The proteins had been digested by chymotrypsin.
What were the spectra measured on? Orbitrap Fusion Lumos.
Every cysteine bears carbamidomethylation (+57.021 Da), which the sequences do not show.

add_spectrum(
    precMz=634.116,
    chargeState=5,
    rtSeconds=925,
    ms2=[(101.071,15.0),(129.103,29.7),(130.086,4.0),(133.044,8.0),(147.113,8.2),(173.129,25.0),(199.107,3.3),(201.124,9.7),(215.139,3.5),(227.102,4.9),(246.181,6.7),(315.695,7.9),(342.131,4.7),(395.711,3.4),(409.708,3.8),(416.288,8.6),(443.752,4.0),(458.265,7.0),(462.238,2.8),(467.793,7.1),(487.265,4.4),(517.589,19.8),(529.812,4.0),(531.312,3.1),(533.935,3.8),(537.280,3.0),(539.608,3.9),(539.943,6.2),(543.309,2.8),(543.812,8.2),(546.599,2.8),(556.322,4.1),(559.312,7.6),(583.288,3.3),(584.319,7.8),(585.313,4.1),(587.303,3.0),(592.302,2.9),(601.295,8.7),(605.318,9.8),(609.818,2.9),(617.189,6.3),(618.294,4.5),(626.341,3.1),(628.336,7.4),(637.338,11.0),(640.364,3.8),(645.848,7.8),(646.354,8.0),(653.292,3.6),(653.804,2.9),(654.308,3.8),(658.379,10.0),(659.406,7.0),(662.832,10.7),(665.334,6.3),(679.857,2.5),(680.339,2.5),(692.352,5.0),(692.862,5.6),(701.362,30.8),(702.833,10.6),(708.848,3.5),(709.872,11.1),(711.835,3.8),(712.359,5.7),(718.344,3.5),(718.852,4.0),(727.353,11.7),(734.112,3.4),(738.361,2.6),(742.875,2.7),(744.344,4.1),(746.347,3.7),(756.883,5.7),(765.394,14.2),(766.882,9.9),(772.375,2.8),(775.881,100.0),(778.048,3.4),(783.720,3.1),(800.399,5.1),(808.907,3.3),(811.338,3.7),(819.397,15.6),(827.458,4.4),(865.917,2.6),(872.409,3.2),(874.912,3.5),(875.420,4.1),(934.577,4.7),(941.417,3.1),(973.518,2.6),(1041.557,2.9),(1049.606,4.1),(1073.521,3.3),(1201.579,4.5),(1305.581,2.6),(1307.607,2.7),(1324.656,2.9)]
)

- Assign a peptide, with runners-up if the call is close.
  TVKETVCPRTTQQSPEDCDFKKDGLVK
Confidence: 0.99

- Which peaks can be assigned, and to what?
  {"101.071": "Q immonium", "129.103": "y1-H2O", "130.086": "y1-NH3", "133.044": "C(cam) immonium", "147.113": "y1", "173.129": "a2", "199.107": "int(PE-CO)", "201.124": "b2", "227.102": "int(PE)", "246.181": "y2", "342.131": "int(PED)", "409.708": "b7^2", "416.288": "y4", "458.265": "b4", "467.793": "y8^2", "487.265": "int(RTTQ)", "517.589": "y13^3", "531.312": "y5", "539.608": "b14^3", "539.943": "b14^3 M+1", "546.599": "y14^3", "559.312": "b5", "584.319": "int(PRTTQ)", "605.318": "y10^2", "617.189": "int(PEDCD)", "628.336": "b11-H2O^2", "637.338": "b11^2", "640.364": "b6-H2O", "658.379": "b6", "659.406": "y6", "662.832": "y11^2", "692.352": "b12-H2O^2", "701.362": "b12^2", "718.344": "y12-H2O^2", "718.852": "y12-NH3^2", "727.353": "y12^2", "756.883": "b13-NH3^2", "765.394": "b13^2", "766.882": "y13-H2O^2", "775.881": "y13^2", "783.720": "y20^3", "800.399": "b7-H2O", "808.907": "b14^2", "819.397": "y14^2", "874.912": "y15-NH3^2", "875.420": "y15-NH3^2 M+1", "934.577": "y8", "1049.606": "y9", "1324.656": "y11"}

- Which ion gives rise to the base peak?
  m/z 775.881 is identified as y13^2, representing the last 13 residues (PEDCDFKKDGLVK), charge 2+.

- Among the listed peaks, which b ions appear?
  b2, b4, b5, b6, b7, b11, b12, b13 and b14.

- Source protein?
  Cathelicidin antimicrobial peptide (CAMP, P49913), residues 80 to 106.

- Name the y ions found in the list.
  y1, y2, y4, y5, y6, y8, y9, y10, y11, y12, y13, y14 and y20.